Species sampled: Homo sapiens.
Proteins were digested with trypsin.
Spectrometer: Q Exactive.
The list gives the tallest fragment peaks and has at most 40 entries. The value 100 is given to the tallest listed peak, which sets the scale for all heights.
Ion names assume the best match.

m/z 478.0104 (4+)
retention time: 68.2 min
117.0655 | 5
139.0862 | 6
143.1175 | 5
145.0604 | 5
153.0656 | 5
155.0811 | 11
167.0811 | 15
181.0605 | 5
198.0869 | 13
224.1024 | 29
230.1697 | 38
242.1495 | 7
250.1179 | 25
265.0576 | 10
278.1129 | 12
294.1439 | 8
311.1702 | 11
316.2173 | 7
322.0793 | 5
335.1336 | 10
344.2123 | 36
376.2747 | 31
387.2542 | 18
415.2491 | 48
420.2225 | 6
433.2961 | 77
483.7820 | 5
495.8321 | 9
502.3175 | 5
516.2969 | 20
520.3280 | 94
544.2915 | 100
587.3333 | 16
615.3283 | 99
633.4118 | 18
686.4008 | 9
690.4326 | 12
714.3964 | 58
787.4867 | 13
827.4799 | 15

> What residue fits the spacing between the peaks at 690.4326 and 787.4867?
The peaks are 97.0541 apart, matching proline (P) with residue mass 97.0528.

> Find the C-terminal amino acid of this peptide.
Lysine (K).

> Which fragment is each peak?
b3 544.2915, b4 615.3283, y3 520.3280, y2 433.2961, b5 714.3964, b2 415.2491, intact tag 230.1697, b1 344.2123, y1 376.2747, a3 516.2969, a2 387.2542, y4 633.4118, a4 587.3333, b6 827.4799, y6 787.4867, y5 690.4326, int(PG) 155.0811, int(S(ph)P) 265.0576, a5 686.4008, int(LQ) 242.1495, a1 316.2173, y3-18 502.3175, int(S(ph)PG) 322.0793, int(SG-28) 117.0655, int(SG) 145.0604

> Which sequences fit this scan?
{"(tmt)-NAEAVLQS(ph)PGLSGK(tmt)": 0.99}

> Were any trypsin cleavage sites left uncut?
No missed cleavages.

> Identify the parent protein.
Protein flightless-1 homolog (FLII, Q13045), residues 849 to 862.

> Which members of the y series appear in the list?
y1, y2, y3, y4, y5 and y6.

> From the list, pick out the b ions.
b1, b2, b3, b4, b5 and b6.